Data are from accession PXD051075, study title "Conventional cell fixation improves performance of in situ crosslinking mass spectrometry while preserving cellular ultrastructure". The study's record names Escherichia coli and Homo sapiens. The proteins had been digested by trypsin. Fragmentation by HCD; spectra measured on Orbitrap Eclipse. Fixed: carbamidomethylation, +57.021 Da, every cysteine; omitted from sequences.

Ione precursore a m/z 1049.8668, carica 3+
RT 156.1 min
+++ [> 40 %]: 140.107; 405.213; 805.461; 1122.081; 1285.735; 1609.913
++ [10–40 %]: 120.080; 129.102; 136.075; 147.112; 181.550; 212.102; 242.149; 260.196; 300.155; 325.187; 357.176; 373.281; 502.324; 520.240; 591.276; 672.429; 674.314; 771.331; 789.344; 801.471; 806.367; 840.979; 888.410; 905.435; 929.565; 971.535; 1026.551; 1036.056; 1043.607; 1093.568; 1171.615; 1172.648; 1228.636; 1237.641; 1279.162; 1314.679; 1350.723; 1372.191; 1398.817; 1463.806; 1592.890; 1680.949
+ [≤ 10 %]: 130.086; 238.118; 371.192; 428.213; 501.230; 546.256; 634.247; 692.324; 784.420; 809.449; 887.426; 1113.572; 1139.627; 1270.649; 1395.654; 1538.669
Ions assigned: 1609.913 y14; 1122.081 y21 2+; 805.461 y14 2+; 405.213 b3; 1285.735 y11; 1172.648 y10; 520.240 b4; 357.176 internal GK(prop)D; 1043.607 y9; 905.435 b8; 1279.162 y24 2+; 840.979 y15 2+; 1228.636 y23 2+; 212.102 internal PN; 801.471 y7; 672.429 y6; 120.080 immonium F; 325.187 internal PNI; 1372.191 y26 2+; 300.155 internal K(prop)D; 971.535 y18 2+; 1036.056 y19 2+; 1171.615 y22 2+; 136.075 immonium Y; 242.149 internal GK(prop); 147.112 y1; 1680.949 y15; 260.196 y2; 1592.890 y14-NH3; 1314.679 y25 2+; 502.324 y4; 1398.817 y12; 789.344 b7-NH3; 129.102 y1-H2O; 929.565 y8; 373.281 y3; 591.276 b5; 888.410 b8-NH3; 806.367 b7; 1093.568 y20 2+; 674.314 b6-H2O; 501.230 internal ENKE; 1538.669 b15; 1113.572 y21-NH3 2+; 692.324 b6; 887.426 b8-H2O; 1270.649 y24-NH3 2+; 130.086 y1-NH3; 428.213 internal GK(prop)DA; 371.192 internal K(prop)DA
Peptide: YGK(prop)DATNVGDEGGFAPNILENKEGLELLK (confidence 0.90)
Theoretical neutral mass: 3146.5772 Da | Share of listed intensity explained: 85% | Taxon: Homo sapiens | Measured neutral mass: 3146.579 Da